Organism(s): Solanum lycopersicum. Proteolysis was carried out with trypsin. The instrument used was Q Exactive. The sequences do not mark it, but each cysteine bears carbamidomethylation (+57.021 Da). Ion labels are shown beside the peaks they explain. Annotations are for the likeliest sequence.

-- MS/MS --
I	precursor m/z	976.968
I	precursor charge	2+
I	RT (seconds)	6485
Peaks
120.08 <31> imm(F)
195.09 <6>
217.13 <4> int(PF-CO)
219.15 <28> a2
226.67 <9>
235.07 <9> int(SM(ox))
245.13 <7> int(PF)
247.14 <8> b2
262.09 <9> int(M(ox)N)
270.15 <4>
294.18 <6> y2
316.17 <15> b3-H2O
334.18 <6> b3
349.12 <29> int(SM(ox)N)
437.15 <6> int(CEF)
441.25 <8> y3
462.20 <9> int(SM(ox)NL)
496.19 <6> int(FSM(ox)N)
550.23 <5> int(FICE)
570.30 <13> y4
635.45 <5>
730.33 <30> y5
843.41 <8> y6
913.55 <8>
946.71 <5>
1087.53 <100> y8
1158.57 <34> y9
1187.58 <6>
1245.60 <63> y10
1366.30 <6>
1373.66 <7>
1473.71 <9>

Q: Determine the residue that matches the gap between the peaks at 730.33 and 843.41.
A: The gap is 113.08, which matches leucine or isoleucine (L/I), residue mass 113.08.

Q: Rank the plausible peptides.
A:
- VFSM(ox)NLSAPFICEFFK: 99%

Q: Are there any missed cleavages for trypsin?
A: The peptide contains none.

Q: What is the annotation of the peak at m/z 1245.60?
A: Ion: y10. m/z: 1245.60. Corresponds to the last 10 residues (SAPFICEFFK), charge 1+.